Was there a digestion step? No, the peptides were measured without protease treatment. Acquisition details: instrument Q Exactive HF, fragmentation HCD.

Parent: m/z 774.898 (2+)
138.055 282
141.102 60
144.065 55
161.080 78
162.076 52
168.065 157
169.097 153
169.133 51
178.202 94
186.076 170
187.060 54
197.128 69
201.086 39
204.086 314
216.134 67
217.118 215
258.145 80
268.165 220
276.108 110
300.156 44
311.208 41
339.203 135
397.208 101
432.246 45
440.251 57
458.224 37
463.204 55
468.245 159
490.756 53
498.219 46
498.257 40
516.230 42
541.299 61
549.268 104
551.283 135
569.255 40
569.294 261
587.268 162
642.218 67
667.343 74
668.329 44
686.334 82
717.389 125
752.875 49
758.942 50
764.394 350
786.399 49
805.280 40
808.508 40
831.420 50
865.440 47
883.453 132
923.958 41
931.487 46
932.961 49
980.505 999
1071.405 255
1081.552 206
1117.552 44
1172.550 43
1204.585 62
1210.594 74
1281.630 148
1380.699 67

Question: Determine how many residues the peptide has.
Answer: 16 amino acid residues.

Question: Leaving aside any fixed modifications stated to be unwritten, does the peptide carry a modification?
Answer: Nope.

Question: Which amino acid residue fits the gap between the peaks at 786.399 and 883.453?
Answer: The distance between the peaks is 97.054, which fits the residue mass of proline (P), 97.053.

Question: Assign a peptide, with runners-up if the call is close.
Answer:
1. APVAETPPPAADSKPT [99%]

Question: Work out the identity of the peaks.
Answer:
* 141.102 = a2+
* 169.097 = b2+
* 169.133 = internal-PV-CO
* 197.128 = internal-PV
* 201.086 = internal-AE
* 216.134 = internal-SK
* 217.118 = y2+
* 268.165 = b3+
* 300.156 = internal-VAE
* 311.208 = a4+
* 339.203 = b4+
* 397.208 = internal-PVAE
* 432.246 = y4+
* 440.251 = a5+
* 468.245 = b5+
* 490.756 = y10++
* 498.257 = internal-PVAET
* 541.299 = a6+
* 549.268 = internal-PPPAAD
* 551.283 = b6-H2O+
* 569.294 = b6+
* 786.399 = y8+
* 865.440 = y9-H2O+
* 883.453 = y9+
* 931.487 = b10+
* 980.505 = y10+
* 1081.552 = y11+
* 1117.552 = b12+
* 1204.585 = b13+
* 1210.594 = y12+
* 1281.630 = y13+
* 1380.699 = y14+

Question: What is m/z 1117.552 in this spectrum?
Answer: That's b12+ at m/z 1117.552, in other words the first 12 residues (APVAETPPPAAD), charge 1+.